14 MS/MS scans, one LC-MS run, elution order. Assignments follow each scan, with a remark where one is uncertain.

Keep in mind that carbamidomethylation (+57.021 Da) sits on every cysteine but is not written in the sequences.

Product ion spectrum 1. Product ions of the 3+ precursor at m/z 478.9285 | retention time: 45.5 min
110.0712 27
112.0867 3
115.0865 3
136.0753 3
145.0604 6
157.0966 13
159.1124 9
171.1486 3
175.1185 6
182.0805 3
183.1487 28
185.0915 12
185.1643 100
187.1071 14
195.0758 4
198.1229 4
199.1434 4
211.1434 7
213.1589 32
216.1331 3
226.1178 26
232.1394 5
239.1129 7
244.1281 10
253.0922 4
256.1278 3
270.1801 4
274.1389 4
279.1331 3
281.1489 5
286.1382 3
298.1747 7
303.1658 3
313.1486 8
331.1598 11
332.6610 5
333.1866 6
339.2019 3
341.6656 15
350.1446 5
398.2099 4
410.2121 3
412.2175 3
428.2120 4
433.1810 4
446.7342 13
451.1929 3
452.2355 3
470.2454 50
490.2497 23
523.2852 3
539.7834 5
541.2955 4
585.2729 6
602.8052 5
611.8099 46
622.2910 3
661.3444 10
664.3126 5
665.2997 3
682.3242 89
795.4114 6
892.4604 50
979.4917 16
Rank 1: IVGSVSPIPDHTGR, probability 99%
Intensity explained: 91%
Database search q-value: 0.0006
Peak annotations: [(110.0712, "Imm-H"), (112.0867, "Imm-R-NH3"), (145.0604, "int(GS)"), (157.0966, "int(VG)"), (159.1124, "int(SV-CO)"), (175.1185, "y1"), (183.1487, "int(PI-CO)"), (185.0915, "int(SP)"), (185.1643, "a2"), (187.1071, "int(SV)"), (211.1434, "int(PI)"), (213.1589, "b2"), (226.1178, "int(VGS-H2O)"), (232.1394, "y2"), (239.1129, "int(HT)"), (244.1281, "int(VGS)"), (253.0922, "int(DH)"), (256.1278, "int(SVS-H2O)"), (270.1801, "b3"), (274.1389, "int(SVS)"), (298.1747, "int(SPI)"), (331.1598, "int(GSVS)"), (332.6610, "y6-H2O^2"), (333.1866, "y3"), (339.2019, "b4-H2O"), (341.6656, "y6^2"), (350.1446, "int(PDH)"), (398.2099, "y7^2"), (446.7342, "y8^2"), (451.1929, "int(PDHT)"), (452.2355, "y4-H2O"), (470.2454, "y4"), (490.2497, "y9^2"), (539.7834, "y10^2"), (585.2729, "y5"), (602.8052, "y12-H2O^2"), (611.8099, "y12^2"), (661.3444, "y13^2"), (664.3126, "y6-H2O"), (665.2997, "y6-NH3"), (682.3242, "y6"), (795.4114, "y7"), (892.4604, "y8"), (979.4917, "y9")]

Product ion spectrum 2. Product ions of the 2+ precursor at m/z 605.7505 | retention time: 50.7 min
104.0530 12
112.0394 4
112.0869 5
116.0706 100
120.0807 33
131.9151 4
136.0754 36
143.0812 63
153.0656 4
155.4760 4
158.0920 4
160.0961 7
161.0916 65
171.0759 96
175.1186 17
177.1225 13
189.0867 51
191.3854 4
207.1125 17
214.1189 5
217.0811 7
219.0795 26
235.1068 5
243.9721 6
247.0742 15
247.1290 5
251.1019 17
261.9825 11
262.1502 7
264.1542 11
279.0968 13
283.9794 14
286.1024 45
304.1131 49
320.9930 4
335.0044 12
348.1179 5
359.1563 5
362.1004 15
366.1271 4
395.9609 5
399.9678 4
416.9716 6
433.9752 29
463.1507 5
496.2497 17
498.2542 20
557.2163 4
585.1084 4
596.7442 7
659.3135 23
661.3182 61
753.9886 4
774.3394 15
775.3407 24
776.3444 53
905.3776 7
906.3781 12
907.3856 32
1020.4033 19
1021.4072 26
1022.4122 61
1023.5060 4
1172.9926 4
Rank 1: STDMDYSFSR via the M+2 peak, probability 99%
Intensity explained: 58%
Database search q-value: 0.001
Peak annotations: [(104.0530, "Imm-M"), (112.0869, "Imm-R-NH3"), (120.0807, "Imm-F"), (136.0754, "Imm-Y"), (158.0920, "y1-NH3"), (161.0916, "a2"), (171.0759, "b2-H2O"), (175.1186, "y1"), (189.0867, "b2"), (262.1502, "y2"), (286.1024, "b3-H2O"), (304.1131, "b3"), (348.1179, "int(DYS-H2O)"), (362.1004, "int(DMD)"), (366.1271, "int(DYS)"), (463.1507, "int(TDMD)"), (496.2497, "y4"), (659.3135, "y5"), (774.3394, "y6"), (775.3407, "y6 isotope"), (776.3444, "y6 2nd isotope"), (905.3776, "y7"), (906.3781, "y7 isotope"), (907.3856, "y7 2nd isotope"), (1020.4033, "y8"), (1021.4072, "y8 isotope"), (1022.4122, "y8 2nd isotope")]

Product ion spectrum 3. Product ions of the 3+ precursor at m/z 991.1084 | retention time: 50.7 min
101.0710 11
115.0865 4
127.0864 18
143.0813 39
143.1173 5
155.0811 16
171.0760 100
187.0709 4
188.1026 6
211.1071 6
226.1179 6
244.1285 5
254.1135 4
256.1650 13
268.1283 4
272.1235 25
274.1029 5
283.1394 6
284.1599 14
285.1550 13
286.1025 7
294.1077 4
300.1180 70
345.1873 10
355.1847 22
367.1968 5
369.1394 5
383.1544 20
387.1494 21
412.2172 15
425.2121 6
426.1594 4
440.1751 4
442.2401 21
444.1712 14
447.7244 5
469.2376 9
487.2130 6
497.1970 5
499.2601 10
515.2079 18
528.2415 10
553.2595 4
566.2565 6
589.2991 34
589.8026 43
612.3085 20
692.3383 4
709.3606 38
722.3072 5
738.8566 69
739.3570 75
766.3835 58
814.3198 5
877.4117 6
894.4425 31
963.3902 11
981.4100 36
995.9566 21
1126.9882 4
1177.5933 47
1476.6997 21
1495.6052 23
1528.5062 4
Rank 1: GPQGPP(ox)GDAGMP(ox)GTDGAP(ox)GEP(ox)GIQGPP(ox)GPP(ox)GR, probability 35%
Peak annotations: [(101.0710, "Imm-Q"), (127.0864, "a2"), (143.0813, "int(P(ox)G-CO)"), (155.0811, "b2"), (171.0760, "int(P(ox)G)"), (187.0709, "int(DA)"), (211.1071, "int(PP(ox))"), (226.1179, "int(PQ)"), (254.1135, "int(P(ox)GT-H2O)"), (268.1283, "int(GPP(ox))"), (272.1235, "int(P(ox)GT)"), (274.1029, "int(GTD)"), (283.1394, "b3"), (284.1599, "int(P(ox)GI)"), (286.1025, "int(P(ox)GD)"), (300.1180, "int(P(ox)GE)"), (345.1873, "y3"), (355.1847, "y7^2"), (383.1544, "int(PP(ox)GD)"), (387.1494, "int(P(ox)GTD)"), (412.2172, "int(P(ox)GIQ)"), (425.2121, "y4-NH3"), (442.2401, "y4"), (444.1712, "int(P(ox)GTDG)"), (447.7244, "y9^2"), (469.2376, "int(P(ox)GIQG)"), (499.2601, "y5"), (515.2079, "int(P(ox)GTDGA)"), (589.2991, "y12^2"), (589.8026, "y12^2 isotope"), (612.3085, "y6"), (692.3383, "y7-NH3"), (709.3606, "y7"), (722.3072, "b8"), (738.8566, "y15^2"), (739.3570, "y15^2 isotope"), (766.3835, "y8"), (877.4117, "y9-NH3"), (894.4425, "y9"), (963.3902, "b11-H2O"), (981.4100, "b11"), (995.9566, "y21^2"), (1177.5933, "y12"), (1476.6997, "y15"), (1495.6052, "b17")]

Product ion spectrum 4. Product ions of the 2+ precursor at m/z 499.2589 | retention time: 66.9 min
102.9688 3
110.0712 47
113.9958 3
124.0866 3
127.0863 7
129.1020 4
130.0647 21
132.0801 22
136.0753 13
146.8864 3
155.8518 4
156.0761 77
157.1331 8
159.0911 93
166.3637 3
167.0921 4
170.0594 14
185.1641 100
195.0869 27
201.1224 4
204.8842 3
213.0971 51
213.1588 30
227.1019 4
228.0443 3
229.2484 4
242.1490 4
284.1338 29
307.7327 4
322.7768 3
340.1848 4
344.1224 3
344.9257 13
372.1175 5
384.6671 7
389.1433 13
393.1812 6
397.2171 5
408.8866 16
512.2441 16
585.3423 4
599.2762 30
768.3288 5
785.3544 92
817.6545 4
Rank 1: IVWSDIAGH, probability 99%
Intensity explained: 76%
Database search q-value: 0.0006
Peak annotations: [(110.0712, "Imm-H"), (156.0761, "y1"), (159.0911, "Imm-W"), (185.1641, "a2"), (195.0869, "y2-H2O"), (213.0971, "y2"), (213.1588, "b2"), (242.1490, "int(IAG)"), (284.1338, "y3"), (389.1433, "int(WSD)"), (393.1812, "y7^2"), (397.2171, "y4"), (512.2441, "y5"), (599.2762, "y6"), (785.3544, "y7")]

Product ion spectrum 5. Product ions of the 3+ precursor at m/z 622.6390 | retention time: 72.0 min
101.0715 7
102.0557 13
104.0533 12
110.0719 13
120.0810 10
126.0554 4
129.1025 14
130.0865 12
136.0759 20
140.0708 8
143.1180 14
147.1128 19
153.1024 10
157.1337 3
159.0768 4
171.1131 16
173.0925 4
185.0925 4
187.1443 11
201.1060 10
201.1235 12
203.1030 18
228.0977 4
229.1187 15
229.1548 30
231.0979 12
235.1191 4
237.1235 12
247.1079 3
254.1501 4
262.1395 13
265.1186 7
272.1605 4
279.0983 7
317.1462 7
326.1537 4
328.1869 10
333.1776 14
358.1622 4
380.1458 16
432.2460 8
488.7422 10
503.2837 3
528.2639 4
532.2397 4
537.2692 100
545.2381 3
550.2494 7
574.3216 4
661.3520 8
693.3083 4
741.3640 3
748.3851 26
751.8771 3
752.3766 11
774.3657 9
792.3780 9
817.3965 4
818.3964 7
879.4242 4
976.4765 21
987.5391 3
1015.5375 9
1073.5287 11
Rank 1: VATYDLEPPMSSAAVADK via the M+1 peak, probability 99%
Intensity explained: 72%
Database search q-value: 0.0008
Peak annotations: [(102.0557, "Imm-E"), (104.0533, "Imm-M"), (129.1025, "y1-H2O"), (130.0865, "y1-NH3"), (136.0759, "Imm-Y"), (143.1180, "a2"), (147.1128, "y1"), (153.1024, "b2-H2O"), (159.0768, "int(SA)"), (171.1131, "b2"), (173.0925, "int(AT)"), (201.1235, "int(DL-CO)"), (229.1187, "int(DL)"), (237.1235, "int(TY-CO)"), (247.1079, "int(TY-H2O)"), (254.1501, "b3-H2O"), (262.1395, "y2"), (265.1186, "int(TY)"), (272.1605, "b3"), (279.0983, "int(YD)"), (317.1462, "int(SSAA)"), (326.1537, "int(PPM)"), (333.1776, "y3"), (358.1622, "int(DLE)"), (380.1458, "int(TYD)"), (432.2460, "y4"), (488.7422, "y10^2"), (503.2837, "y5"), (528.2639, "y11-H2O^2"), (532.2397, "b5-H2O"), (537.2692, "y11^2"), (545.2381, "int(PMSSAA)"), (550.2494, "b5"), (574.3216, "y6"), (661.3520, "y7"), (748.3851, "y8"), (774.3657, "b7-H2O"), (792.3780, "b7"), (879.4242, "y9"), (976.4765, "y10"), (1073.5287, "y11")]

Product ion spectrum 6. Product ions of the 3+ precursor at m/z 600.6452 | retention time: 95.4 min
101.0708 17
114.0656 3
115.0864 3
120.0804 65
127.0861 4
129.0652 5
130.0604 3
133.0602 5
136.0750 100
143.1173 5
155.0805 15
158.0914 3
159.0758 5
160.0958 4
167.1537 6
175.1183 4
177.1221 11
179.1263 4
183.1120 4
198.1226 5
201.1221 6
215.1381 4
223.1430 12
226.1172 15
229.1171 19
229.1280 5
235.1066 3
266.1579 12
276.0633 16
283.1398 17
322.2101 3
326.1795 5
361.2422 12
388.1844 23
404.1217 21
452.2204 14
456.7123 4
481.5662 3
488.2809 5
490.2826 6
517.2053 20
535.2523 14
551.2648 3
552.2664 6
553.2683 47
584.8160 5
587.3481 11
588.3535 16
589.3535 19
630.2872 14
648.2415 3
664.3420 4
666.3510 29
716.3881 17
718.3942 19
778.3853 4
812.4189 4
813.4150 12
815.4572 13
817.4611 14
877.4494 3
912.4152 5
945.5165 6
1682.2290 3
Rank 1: DCQLLPGAGAVEVELAR via the M+2 peak, probability 99%
Intensity explained: 25%
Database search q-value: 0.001
Peak annotations: [(101.0708, "Imm-Q"), (158.0914, "y1-NH3"), (175.1183, "y1"), (229.1280, "y2-NH3"), (276.0633, "b2"), (404.1217, "b3"), (488.2809, "y4"), (517.2053, "b4"), (584.8160, "y12^2"), (587.3481, "y5"), (588.3535, "y5 isotope"), (589.3535, "y5 2nd isotope"), (630.2872, "b5"), (716.3881, "y6"), (815.4572, "y7"), (912.4152, "b9")]

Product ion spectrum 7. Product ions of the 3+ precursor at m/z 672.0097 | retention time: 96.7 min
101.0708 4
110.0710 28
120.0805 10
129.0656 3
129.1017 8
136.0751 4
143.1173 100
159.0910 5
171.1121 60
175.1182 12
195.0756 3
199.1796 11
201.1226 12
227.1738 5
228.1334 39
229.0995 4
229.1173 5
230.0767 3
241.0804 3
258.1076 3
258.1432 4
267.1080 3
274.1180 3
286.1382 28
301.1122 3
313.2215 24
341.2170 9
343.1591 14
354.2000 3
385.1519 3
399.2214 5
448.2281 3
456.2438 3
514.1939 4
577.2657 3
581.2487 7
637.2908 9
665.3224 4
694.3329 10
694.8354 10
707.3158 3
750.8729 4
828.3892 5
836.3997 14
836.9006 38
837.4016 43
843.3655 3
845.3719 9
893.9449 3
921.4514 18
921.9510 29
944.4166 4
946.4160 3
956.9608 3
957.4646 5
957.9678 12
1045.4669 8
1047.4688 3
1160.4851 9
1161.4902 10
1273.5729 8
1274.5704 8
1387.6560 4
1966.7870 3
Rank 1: VAGIGDILLDTTHEESWR via the M+2 peak, probability 99%
Intensity explained: 83%
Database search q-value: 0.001
Peak annotations: [(101.0708, "int(AG-CO)"), (110.0710, "Imm-H"), (129.0656, "int(AG)"), (143.1173, "a2"), (159.0910, "Imm-W"), (171.1121, "b2"), (175.1182, "y1"), (199.1796, "int(IL-CO)"), (201.1226, "int(DI-CO)"), (227.1738, "int(IL)"), (228.1334, "b3"), (229.1173, "int(DI)"), (267.1080, "int(HE)"), (274.1180, "int(SW)"), (286.1382, "int(IGD)"), (313.2215, "a4"), (341.2170, "b4"), (343.1591, "int(GIGD)"), (399.2214, "int(IGDI)"), (448.2281, "y3"), (577.2657, "y4"), (637.2908, "y10^2"), (836.3997, "y14^2"), (836.9006, "y14^2 isotope"), (837.4016, "y14^2 2nd isotope"), (843.3655, "y6"), (921.4514, "y16^2"), (921.9510, "y16^2 isotope"), (944.4166, "y7"), (956.9608, "y17^2"), (957.4646, "y17^2 isotope"), (957.9678, "y17^2 2nd isotope"), (1045.4669, "y8"), (1160.4851, "y9"), (1161.4902, "y9 isotope"), (1273.5729, "y10"), (1274.5704, "y10 isotope")]

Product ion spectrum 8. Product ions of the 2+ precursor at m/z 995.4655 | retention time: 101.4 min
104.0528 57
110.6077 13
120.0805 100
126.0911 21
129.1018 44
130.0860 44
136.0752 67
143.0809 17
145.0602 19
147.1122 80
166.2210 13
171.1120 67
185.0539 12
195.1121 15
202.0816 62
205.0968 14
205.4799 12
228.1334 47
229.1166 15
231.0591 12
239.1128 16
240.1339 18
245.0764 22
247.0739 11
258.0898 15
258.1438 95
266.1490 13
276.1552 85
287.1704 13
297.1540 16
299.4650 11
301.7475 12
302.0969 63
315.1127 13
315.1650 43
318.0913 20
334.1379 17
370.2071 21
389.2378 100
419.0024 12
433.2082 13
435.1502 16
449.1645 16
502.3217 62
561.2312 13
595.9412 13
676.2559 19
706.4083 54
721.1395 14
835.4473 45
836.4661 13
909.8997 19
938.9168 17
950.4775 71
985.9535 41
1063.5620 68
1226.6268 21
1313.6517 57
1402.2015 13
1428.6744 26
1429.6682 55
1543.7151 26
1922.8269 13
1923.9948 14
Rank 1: LGGSMDDSYLDEGFLLEK via the M+1 peak, probability 99%
Intensity explained: 83%
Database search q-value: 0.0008
Peak annotations: [(104.0528, "Imm-M"), (120.0805, "Imm-F"), (129.1018, "y1-H2O"), (130.0860, "y1-NH3"), (136.0752, "Imm-Y"), (145.0602, "int(GS)"), (147.1122, "y1"), (171.1120, "b2"), (202.0816, "int(GGS)"), (205.0968, "int(GF)"), (228.1334, "b3"), (229.1166, "int(LD)"), (231.0591, "int(DD)"), (245.0764, "int(DE)"), (247.0739, "int(MD)"), (258.1438, "y2-H2O"), (276.1552, "y2"), (287.1704, "a4"), (297.1540, "b4-H2O"), (302.0969, "int(DEG)"), (315.1650, "b4"), (318.0913, "int(DDS)"), (334.1379, "int(EGF)"), (389.2378, "y3"), (449.1645, "int(DEGF)"), (502.3217, "y4"), (561.2312, "b6"), (676.2559, "b7"), (706.4083, "y6"), (835.4473, "y7"), (909.8997, "y16^2"), (950.4775, "y8"), (985.9535, "p-H2O^2"), (1063.5620, "y9"), (1226.6268, "y10"), (1313.6517, "y11"), (1428.6744, "y12"), (1429.6682, "y12 isotope"), (1543.7151, "y13")]

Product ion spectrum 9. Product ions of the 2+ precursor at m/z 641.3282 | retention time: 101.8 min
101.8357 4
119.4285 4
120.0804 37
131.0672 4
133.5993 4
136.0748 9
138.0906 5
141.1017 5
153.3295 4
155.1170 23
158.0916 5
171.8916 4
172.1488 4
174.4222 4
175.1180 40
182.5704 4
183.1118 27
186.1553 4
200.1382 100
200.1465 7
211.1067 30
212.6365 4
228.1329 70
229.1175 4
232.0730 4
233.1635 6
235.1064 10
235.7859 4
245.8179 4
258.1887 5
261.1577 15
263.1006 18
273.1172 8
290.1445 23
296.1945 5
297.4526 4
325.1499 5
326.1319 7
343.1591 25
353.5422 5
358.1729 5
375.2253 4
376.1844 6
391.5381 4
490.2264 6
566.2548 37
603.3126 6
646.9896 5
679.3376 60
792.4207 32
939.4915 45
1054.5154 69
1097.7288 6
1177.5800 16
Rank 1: NLDFIIFEDR, probability 99%
Intensity explained: 78%
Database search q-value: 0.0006
Peak annotations: [(120.0804, "Imm-F"), (158.0916, "y1-NH3"), (175.1180, "y1"), (200.1382, "a2"), (211.1067, "b2-NH3"), (228.1329, "b2"), (229.1175, "int(LD)"), (233.1635, "int(FI-CO)"), (235.1064, "int(DF-CO)"), (261.1577, "int(FI)"), (263.1006, "int(DF)"), (273.1172, "y2-NH3"), (290.1445, "y2"), (325.1499, "b3-H2O"), (326.1319, "b3-NH3"), (343.1591, "b3"), (376.1844, "int(LDF)"), (490.2264, "b4"), (566.2548, "y4"), (603.3126, "b5"), (679.3376, "y5"), (792.4207, "y6"), (939.4915, "y7"), (1054.5154, "y8")]

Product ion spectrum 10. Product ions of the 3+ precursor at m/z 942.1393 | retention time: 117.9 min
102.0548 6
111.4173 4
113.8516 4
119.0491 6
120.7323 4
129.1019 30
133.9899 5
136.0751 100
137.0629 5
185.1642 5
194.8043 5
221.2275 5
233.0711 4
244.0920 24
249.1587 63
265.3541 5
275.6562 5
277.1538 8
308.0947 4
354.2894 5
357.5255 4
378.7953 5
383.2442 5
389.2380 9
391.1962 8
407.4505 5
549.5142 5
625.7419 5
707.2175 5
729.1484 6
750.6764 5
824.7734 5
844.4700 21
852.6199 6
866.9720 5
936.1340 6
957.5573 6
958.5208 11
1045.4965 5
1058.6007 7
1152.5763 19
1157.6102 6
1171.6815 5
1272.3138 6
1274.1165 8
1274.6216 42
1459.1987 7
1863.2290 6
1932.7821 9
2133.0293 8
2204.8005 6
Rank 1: YINEN(deam)GTDPFKNEELTIDQLVEIK via the M+1 peak, probability 90%
Intensity explained: 67%
Peak annotations: [(102.0548, "Imm-E"), (129.1019, "y1-H2O"), (136.0751, "Imm-Y"), (244.0920, "int(NE)"), (249.1587, "a2"), (277.1538, "b2"), (389.2380, "y3"), (391.1962, "b3"), (844.4700, "y7"), (936.1340, "p-NH3^3"), (957.5573, "y8"), (958.5208, "y16^2"), (1058.6007, "y9"), (1152.5763, "y20^2"), (1171.6815, "y10"), (1274.1165, "y22^2"), (1274.6216, "y22^2 isotope")]

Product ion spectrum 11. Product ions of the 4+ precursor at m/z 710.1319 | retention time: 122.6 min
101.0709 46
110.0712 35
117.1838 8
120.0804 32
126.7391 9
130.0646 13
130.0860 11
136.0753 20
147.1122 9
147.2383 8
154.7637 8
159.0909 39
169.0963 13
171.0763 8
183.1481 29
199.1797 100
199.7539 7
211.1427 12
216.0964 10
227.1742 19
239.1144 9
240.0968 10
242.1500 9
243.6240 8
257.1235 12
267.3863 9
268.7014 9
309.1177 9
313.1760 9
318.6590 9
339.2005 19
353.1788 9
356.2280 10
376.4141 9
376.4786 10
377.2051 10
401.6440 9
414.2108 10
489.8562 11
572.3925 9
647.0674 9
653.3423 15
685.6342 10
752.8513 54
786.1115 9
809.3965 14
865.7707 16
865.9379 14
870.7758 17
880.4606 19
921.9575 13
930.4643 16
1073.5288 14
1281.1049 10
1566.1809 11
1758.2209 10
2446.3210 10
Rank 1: LIPLQQWVQLISTNEGAEYQQLHK via the M+1 peak, probability 90%
Intensity explained: 57%
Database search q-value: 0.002
Peak annotations: [(101.0709, "Imm-Q"), (110.0712, "Imm-H"), (130.0860, "y1-NH3"), (136.0753, "Imm-Y"), (147.1122, "y1"), (159.0909, "Imm-W"), (183.1481, "int(IP-CO)"), (199.1797, "a2"), (211.1427, "int(IP)"), (216.0964, "int(TN)"), (227.1742, "b2"), (242.1500, "int(LQ)"), (257.1235, "int(QQ)"), (339.2005, "int(PLQ)"), (414.2108, "int(QWV)"), (653.3423, "y17^3"), (752.8513, "y13^2"), (809.3965, "y14^2"), (865.9379, "y15^2"), (870.7758, "y22^3"), (1073.5288, "y9")]

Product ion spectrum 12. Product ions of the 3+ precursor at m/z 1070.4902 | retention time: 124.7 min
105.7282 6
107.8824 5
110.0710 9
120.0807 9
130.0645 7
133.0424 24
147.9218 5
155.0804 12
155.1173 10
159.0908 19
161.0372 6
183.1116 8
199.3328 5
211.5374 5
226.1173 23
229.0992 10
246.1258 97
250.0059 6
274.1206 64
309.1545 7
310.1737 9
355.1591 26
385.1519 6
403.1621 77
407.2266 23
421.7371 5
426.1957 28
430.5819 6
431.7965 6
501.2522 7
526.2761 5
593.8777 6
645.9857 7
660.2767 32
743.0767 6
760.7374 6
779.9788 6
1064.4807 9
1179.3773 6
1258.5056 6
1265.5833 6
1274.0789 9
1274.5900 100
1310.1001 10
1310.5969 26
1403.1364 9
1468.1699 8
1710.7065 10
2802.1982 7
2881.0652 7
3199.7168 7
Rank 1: CLEWAPGAEALSLVGDFN(deam)DWNTESHPYK via the M+2 peak, probability 55%; CLEWAPGAEALSLVGDFNDWN(deam)TESHPYK via the M+2 peak, probability 35%
Peak annotations under the best match: [(110.0710, "Imm-H"), (120.0807, "Imm-F"), (133.0424, "a1"), (155.0804, "int(PG)"), (159.0908, "Imm-W"), (226.1173, "int(APG)"), (246.1258, "a2"), (274.1206, "b2"), (310.1737, "y2"), (355.1591, "int(PGAE)"), (385.1519, "b3-H2O"), (403.1621, "b3"), (407.2266, "y3"), (426.1957, "int(PGAEA)"), (526.2761, "y4-H2O"), (660.2767, "b5"), (1265.5833, "y23-H2O^2"), (1274.5900, "y23^2"), (1310.1001, "y24^2"), (1310.5969, "y24^2 isotope"), (1403.1364, "y25^2"), (1710.7065, "y14")]

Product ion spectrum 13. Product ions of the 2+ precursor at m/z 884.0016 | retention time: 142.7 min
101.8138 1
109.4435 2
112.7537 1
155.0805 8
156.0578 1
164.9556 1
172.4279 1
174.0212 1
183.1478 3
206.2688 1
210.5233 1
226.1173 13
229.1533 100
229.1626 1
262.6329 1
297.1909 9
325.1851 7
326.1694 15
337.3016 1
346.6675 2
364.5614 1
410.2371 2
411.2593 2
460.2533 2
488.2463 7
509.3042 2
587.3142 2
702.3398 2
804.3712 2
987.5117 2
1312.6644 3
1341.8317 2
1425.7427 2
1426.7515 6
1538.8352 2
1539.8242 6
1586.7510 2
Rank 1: LAPGAVYVDTPLDIIPL, probability 90%
Intensity explained: 75%
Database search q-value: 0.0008
Peak annotations: [(155.0805, "int(PG)"), (226.1173, "int(APG)"), (229.1533, "y2"), (325.1851, "int(PGAV)"), (326.1694, "int(PLD)"), (410.2371, "b5"), (488.2463, "int(PGAVY)"), (509.3042, "b6"), (587.3142, "int(PGAVYV)"), (987.5117, "b10"), (1312.6644, "b13"), (1425.7427, "b14"), (1538.8352, "b15")]

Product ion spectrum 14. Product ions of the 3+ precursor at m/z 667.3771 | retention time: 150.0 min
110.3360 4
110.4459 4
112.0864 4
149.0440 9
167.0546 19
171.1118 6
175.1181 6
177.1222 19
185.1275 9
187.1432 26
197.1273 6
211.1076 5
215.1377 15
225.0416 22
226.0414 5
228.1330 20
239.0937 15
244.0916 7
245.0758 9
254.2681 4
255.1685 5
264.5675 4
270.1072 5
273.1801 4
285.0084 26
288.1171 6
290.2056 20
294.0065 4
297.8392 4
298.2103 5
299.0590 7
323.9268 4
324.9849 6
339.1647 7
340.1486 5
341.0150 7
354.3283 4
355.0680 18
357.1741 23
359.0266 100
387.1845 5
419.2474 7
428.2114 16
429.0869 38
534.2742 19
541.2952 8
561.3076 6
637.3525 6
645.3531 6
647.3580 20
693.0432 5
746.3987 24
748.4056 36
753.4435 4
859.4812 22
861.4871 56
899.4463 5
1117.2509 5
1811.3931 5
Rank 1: LNELALVADTVITLDELR via the M+2 peak, probability 90%
Intensity explained: 18%
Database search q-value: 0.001
Peak annotations: [(112.0864, "Imm-R-NH3"), (175.1181, "y1"), (211.1076, "b2-NH3"), (228.1330, "b2"), (339.1647, "b3-H2O"), (340.1486, "b3-NH3"), (357.1741, "b3"), (541.2952, "b5"), (637.3525, "b6-NH3"), (645.3531, "y5"), (746.3987, "y6"), (753.4435, "b7"), (859.4812, "y7")]

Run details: Species of origin: Brugia malayi. Sample conditions: material: whole worms; time: adult female; treatment: PNGase F deglycosylation in 18O water; extract: total tryptic peptides (no enrichment). Peptides were produced with trypsin as the protease. Spectra were recorded on Q Exactive using HCD fragmentation.